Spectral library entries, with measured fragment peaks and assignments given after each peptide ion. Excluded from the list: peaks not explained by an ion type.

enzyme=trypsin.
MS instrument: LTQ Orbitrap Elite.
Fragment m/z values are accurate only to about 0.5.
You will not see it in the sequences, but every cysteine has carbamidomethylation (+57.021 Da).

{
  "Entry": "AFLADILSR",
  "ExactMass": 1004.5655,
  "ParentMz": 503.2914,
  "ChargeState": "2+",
  "peakList": [
  {"MZ": 175.25, "rel_int": 89, "ion": "y1"},
  {"MZ": 191.08, "rel_int": 224, "ion": "a2"},
  {"MZ": 219.05, "rel_int": 390, "ion": "b2"},
  {"MZ": 262.10, "rel_int": 505, "ion": "y2"},
  {"MZ": 332.21, "rel_int": 271, "ion": "b3"},
  {"MZ": 357.29, "rel_int": 57, "ion": "y3-H2O"},
  {"MZ": 375.20, "rel_int": 267, "ion": "y3"},
  {"MZ": 394.50, "rel_int": 212, "ion": "y7++"},
  {"MZ": 403.27, "rel_int": 204, "ion": "b4"},
  {"MZ": 488.38, "rel_int": 274, "ion": "y4"},
  {"MZ": 494.50, "rel_int": 464, "ion": "p-H2O++"},
  {"MZ": 518.22, "rel_int": 160, "ion": "b5"},
  {"MZ": 603.38, "rel_int": 319, "ion": "y5"},
  {"MZ": 631.34, "rel_int": 134, "ion": "b6"},
  {"MZ": 674.41, "rel_int": 800, "ion": "y6"},
  {"MZ": 744.60, "rel_int": 269, "ion": "b7"},
  {"MZ": 787.55, "rel_int": 1000, "ion": "y7"},
  {"MZ": 788.48, "rel_int": 290, "ion": "y7 isotope"},
  {"MZ": 831.62, "rel_int": 30, "ion": "b8"}
]
}
ID confidence: 99%

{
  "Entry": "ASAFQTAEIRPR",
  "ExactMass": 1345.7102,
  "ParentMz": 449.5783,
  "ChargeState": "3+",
  "peakList": [
  {"MZ": 396.93, "rel_int": 168, "ion": "y10+++"},
  {"MZ": 404.00, "rel_int": 101, "ion": "b8++"},
  {"MZ": 421.92, "rel_int": 250, "ion": "y7++"},
  {"MZ": 485.90, "rel_int": 261, "ion": "y8++"},
  {"MZ": 559.50, "rel_int": 604, "ion": "y9++"},
  {"MZ": 594.98, "rel_int": 1000, "ion": "y10++"},
  {"MZ": 638.50, "rel_int": 166, "ion": "y11++"}
]
}
ID confidence: 99%

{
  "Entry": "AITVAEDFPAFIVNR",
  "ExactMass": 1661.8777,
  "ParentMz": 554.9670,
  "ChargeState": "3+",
  "peakList": [
  {"MZ": 289.13, "rel_int": 157, "ion": "y2"},
  {"MZ": 388.23, "rel_int": 885, "ion": "y3"},
  {"MZ": 389.36, "rel_int": 251, "ion": "y3 isotope"},
  {"MZ": 408.85, "rel_int": 1000, "ion": "y7++"},
  {"MZ": 482.53, "rel_int": 163, "ion": "y8++"},
  {"MZ": 501.31, "rel_int": 669, "ion": "y4"},
  {"MZ": 508.36, "rel_int": 214, "ion": "b10++"},
  {"MZ": 572.93, "rel_int": 199, "ion": "b11-H2O++"},
  {"MZ": 638.23, "rel_int": 166, "ion": "b12++"},
  {"MZ": 640.14, "rel_int": 311, "ion": "y11++"},
  {"MZ": 648.35, "rel_int": 413, "ion": "y5"},
  {"MZ": 649.36, "rel_int": 112, "ion": "y5 isotope"},
  {"MZ": 719.45, "rel_int": 152, "ion": "y6"},
  {"MZ": 740.12, "rel_int": 683, "ion": "y13++"}
]
}
ID confidence: 99%